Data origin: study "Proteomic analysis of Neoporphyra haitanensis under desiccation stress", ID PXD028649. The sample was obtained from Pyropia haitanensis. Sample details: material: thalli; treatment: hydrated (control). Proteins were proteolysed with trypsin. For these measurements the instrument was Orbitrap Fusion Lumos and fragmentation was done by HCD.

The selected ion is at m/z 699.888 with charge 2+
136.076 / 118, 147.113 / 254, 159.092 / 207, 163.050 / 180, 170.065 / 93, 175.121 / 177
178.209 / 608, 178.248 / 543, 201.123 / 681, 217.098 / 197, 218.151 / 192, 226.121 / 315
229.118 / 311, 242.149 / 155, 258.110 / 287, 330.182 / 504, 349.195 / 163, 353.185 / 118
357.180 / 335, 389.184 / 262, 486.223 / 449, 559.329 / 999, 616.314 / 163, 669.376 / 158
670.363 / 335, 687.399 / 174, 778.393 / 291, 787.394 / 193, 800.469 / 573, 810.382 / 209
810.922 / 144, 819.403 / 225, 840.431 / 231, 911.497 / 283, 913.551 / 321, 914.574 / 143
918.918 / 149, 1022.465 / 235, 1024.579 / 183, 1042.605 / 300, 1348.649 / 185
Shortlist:
1) DLQEIIQPIMAK [0.99]
Mods: none; Molecular formula: C62H107N15O19S; Share of listed intensity explained: 54%; Backbone bonds with an ion: 9 of 11; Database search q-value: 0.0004; Order not fixed by the main ion series: D1-L2, P8-I9
Fragment ions: 559.329 (y5), 201.123 (a2), 800.469 (y7), 486.223 (b4), 670.363 (y6-NH3), 357.180 (b3), 913.551 (y8), 226.121 (int QP), 229.118 (b2), 1042.605 (y9), 258.110 (int QE), 147.113 (y1), 840.431 (b7), 218.151 (y2), 1024.579 (y9-H2O), 687.399 (y6), 349.195 (y3), 242.149 (int LQ)